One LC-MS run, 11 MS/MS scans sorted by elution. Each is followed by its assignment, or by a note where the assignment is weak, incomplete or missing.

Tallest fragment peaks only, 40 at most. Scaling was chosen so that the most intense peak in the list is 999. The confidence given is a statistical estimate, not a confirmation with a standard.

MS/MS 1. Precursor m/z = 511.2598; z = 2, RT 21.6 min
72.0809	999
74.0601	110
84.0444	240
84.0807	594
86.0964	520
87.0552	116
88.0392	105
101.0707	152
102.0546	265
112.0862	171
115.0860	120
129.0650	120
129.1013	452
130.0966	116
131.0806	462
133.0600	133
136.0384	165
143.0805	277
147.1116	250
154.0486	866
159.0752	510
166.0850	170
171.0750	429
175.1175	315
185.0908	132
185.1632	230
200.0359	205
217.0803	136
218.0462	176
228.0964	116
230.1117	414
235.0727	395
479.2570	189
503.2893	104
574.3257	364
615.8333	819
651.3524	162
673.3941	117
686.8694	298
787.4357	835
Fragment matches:
175.1175 y1 +R
503.2893 y4 +TQV
574.3257 y5 +A
673.3941 y6 +V
787.4357 y8 +GG
235.0727 b2 +SM[Oxidation]
171.0750 b2-64
228.0964 b3-64
479.2570 p-64^2
72.0809 Imm-V
74.0601 Imm-T
84.0444 Imm-Q-17
101.0707 Imm-Q
112.0862 Imm-R-17
Best hit: SM[Oxidation]GGVATQVR (99%)
PTMs: oxidation on M2
Chemical formula: C40H72N14O15S

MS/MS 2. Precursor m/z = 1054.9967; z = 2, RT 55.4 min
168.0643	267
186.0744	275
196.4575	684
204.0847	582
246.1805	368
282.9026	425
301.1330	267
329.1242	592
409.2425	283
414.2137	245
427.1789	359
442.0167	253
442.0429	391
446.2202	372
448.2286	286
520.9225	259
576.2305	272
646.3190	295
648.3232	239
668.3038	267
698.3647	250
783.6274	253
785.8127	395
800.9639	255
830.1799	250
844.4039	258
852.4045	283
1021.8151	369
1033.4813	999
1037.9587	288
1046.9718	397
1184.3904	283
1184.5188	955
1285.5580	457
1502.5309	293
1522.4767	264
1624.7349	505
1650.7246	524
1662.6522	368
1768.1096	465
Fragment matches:
246.1805 y2 +VK
409.2425 y3 +Y
698.3647 y6 +TTS
1184.5188 y10
1285.5580 y11 +T
Best hit: LPAC[Carbamidomethyl]PRQTPNC[Carbamidomethyl]DTTSYVK selected as M+1 (70%)

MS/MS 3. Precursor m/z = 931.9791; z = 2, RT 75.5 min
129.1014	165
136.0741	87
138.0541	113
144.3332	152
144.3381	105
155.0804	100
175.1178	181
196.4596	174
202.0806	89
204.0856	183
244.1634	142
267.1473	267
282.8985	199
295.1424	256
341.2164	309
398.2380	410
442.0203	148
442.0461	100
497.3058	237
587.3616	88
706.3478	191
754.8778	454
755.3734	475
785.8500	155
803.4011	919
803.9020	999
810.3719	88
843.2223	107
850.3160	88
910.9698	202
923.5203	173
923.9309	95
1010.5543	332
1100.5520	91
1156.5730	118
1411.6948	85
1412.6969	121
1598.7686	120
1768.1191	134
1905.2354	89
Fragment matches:
244.1634 y2 +PK
341.2164 y3 +P
398.2380 y4 +G
497.3058 y5 +V
923.5203 y9
1010.5543 y10 +S
295.1424 b2 +FF
129.1014 y1-18
267.1473 a2
202.0806 int GGS
Best hit: FFAGGSERSGQQIVGPPK selected as M+1 (90%)
PTMs: none
Chemical formula: C83H128N24O25

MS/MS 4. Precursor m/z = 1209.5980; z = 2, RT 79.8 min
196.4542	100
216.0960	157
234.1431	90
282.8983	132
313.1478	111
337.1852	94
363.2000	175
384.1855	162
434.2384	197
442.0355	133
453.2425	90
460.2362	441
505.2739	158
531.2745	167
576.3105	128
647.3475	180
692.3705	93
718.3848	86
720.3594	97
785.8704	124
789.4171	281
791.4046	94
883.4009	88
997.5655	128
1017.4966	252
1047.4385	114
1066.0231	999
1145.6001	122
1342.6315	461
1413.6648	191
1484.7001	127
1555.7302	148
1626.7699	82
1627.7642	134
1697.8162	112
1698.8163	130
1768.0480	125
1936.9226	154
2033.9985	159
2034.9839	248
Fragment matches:
234.1431 y2 +SK
460.2362 y4 +PE
531.2745 y5 +A
1047.4385 y9
1342.6315 y12 +PVV
1413.6648 y13 +A
1484.7001 y14 +A
1555.7302 y15 +A
1626.7699 y16 +A
1697.8162 y17 +A
1936.9226 y20 +PAA
2033.9985 y21 +P
1017.4966 y21^2
1066.0231 y22^2 +P
216.0960 b3 +SGA
384.1855 b5 +AP
720.3594 b9
791.4046 b10 +A
692.3705 a9
337.1852 int AAPP
363.2000 int APPP
434.2384 int PPPAA
453.2425 int PAAAAA
505.2739 int PPPAAA
1627.7642 y16 13C
1698.8163 y17 13C
Best hit: SGAAPPPAAAAAAAPVVEEEEAPESK selected as M+1 (90%)
PTMs: none
Chemical formula: C104H165N27O39

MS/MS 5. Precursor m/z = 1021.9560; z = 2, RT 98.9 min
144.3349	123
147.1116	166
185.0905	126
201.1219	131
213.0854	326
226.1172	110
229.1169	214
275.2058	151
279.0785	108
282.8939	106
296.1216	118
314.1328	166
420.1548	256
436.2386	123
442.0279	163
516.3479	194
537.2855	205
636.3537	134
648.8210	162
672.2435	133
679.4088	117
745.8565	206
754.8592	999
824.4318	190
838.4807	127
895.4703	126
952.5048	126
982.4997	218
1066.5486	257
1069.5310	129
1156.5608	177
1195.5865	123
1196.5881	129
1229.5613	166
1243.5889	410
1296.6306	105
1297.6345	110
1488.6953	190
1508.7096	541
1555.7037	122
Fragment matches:
147.1116 y1 +K
275.2058 y2 +K
516.3479 y5 +GAL
679.4088 y6 +Y
952.5048 y9 +DAS
1066.5486 y10 +N
1195.5865 y11 +E
1296.6306 y12 +T
648.8210 y12^2
1508.7096 y14 +PD
754.8592 y14^2
420.1548 b3 +C[Pyro-carbamidomethyl]YL
745.8565 y14-18^2
279.0785 a2
185.0905 int DP-28
201.1219 int LD-28
213.0854 int DP
229.1169 int LD
296.1216 int PDT-18
314.1328 int PDT
672.2435 int PDTEND
1196.5881 y11 13C
1297.6345 y12 13C
Best hit: C[Pyro-carbamidomethyl]YLDPDTENDASYGALKK (70%)

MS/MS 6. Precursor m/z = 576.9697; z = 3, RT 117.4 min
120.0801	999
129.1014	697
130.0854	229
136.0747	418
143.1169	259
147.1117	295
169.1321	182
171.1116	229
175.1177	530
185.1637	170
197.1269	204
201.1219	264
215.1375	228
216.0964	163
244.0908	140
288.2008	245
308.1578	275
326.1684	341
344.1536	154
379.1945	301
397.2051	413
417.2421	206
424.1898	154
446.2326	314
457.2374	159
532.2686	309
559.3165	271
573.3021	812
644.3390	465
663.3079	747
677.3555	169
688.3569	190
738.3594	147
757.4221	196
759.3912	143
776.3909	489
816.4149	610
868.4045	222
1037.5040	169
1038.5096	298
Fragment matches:
175.1177 y1 +R
446.2326 y4 +AAE
559.3165 y5 +L
688.3569 y6 +E
759.3912 y7 +A
816.4149 y8 +G
216.0964 b2 +SQ
344.1536 b3 +Q
457.2374 b4 +L
Best hit: SQQLVDQLGAELAAER selected as M+1 (99%)
PTMs: none
Chemical formula: C72H122N22O27

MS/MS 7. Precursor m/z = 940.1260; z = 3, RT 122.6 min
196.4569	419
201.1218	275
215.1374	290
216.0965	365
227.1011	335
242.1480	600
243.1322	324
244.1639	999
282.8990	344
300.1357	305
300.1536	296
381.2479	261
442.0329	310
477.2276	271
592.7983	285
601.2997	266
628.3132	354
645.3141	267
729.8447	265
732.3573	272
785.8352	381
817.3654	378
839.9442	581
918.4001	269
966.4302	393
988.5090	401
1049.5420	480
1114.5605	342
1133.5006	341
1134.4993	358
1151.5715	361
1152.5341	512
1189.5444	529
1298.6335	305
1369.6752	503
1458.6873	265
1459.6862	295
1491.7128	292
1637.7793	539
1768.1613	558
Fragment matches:
244.1639 y2 +PK
645.3141 y6
817.3654 y8 +GD
918.4001 y9 +T
1133.5006 y11 +SQ
1114.5605 b9
601.2997 b10^2 +S
1458.6873 b13 +AEG
729.8447 b13^2
628.3132 b11-17^2
300.1536 int EGI
1134.4993 y11 13C
1459.6862 b13 13C
Best hit: RPQFDQLTQSAEGILSQTGDSAQDPK selected as M+1 (90%)
PTMs: none
Chemical formula: C118H189N35O45

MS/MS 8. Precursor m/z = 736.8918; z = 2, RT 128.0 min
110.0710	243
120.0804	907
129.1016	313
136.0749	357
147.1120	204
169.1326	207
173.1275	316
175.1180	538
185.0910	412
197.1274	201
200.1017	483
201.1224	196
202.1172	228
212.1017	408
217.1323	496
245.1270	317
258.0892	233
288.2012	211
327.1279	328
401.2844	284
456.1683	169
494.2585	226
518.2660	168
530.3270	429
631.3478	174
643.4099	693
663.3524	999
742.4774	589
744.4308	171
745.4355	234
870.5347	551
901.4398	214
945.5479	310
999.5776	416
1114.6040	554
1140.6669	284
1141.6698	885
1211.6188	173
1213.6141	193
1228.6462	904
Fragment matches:
147.1120 y1 +K
494.2585 y4 +PYS
901.4398 y7 +PYF
201.1224 b2 +SI
129.1016 y1-18
173.1275 a2
120.0804 Imm-F
136.0749 Imm-Y
Best hit: SITGVLPYFPYSK selected as M+1 (50%) / NMIDPLGTNSLGLK (10%)
The evidence is split between these peptides.

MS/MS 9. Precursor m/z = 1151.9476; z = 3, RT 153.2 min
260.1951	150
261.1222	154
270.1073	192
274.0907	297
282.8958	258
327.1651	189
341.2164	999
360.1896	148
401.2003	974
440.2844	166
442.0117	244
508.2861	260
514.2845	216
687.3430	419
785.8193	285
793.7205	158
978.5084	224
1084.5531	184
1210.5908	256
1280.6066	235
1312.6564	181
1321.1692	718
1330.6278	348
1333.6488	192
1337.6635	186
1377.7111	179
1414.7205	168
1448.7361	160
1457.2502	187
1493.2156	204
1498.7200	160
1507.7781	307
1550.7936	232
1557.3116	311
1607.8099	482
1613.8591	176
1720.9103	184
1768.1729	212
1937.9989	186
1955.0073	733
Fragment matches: none made
Best hit: no peptide assigned

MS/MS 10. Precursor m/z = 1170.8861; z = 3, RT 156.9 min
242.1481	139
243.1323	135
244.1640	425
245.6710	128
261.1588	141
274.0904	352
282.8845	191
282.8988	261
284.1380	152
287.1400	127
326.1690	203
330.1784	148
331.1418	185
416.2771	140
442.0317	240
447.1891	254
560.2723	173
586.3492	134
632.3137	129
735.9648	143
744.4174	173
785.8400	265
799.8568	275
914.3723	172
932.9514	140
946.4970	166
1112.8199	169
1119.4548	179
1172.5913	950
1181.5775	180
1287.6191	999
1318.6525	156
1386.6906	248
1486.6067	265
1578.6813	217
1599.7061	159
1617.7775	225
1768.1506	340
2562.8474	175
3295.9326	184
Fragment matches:
244.1640 y2 +PK
586.3492 y6
744.4174 y8 +AS
946.4970 y10 +MA
1172.5913 y12 +PE
1287.6191 y13 +D
1386.6906 y14 +V
447.1891 b4
560.2723 b5 +L
1119.4548 b10
Best hit: SMIDLSDNENP[Oxidation]WTIFLETVDPEMAASGATLPK selected as M+2 (70%) / SMIDLSDNENPW[Oxidation]TIFLETVDPEMAASGATLPK selected as M+2 (15%)
Too few site-determining ions to place the modification firmly.

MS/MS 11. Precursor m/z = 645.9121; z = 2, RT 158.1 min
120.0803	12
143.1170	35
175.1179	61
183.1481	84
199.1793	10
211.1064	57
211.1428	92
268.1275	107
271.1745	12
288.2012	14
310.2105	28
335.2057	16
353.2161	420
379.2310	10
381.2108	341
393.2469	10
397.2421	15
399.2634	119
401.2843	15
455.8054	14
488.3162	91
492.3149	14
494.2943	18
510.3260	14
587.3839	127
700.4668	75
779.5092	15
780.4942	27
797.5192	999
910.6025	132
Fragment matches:
175.1179 y1 +R
288.2012 y2 +L
401.2843 y3 +L
488.3162 y4 +S
587.3839 y5 +V
700.4668 y6 +L
797.5192 y7 +P
399.2634 y7^2
910.6025 y8 +L
455.8054 y8^2
211.1064 b2 +LN[Ammonia-loss]
268.1275 b3 +G
381.2108 b4 +I
494.2943 b5 +L
271.1745 y2-17
779.5092 y7-18
780.4942 y7-17
353.2161 a4
183.1481 int LP-28
211.1428 int LP
310.2105 int PLV
397.2421 int PLVS
510.3260 int PLVSL
Best hit: LN[Ammonia-loss]GILPLVSLLR (75%)

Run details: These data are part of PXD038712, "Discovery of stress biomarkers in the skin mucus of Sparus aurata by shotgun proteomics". Material from Sparus aurata was analysed. Recorded for this sample: material: skin mucus; treatment: hypoxia. Digestion of the proteins employed trypsin. These spectra were measured on Q Exactive.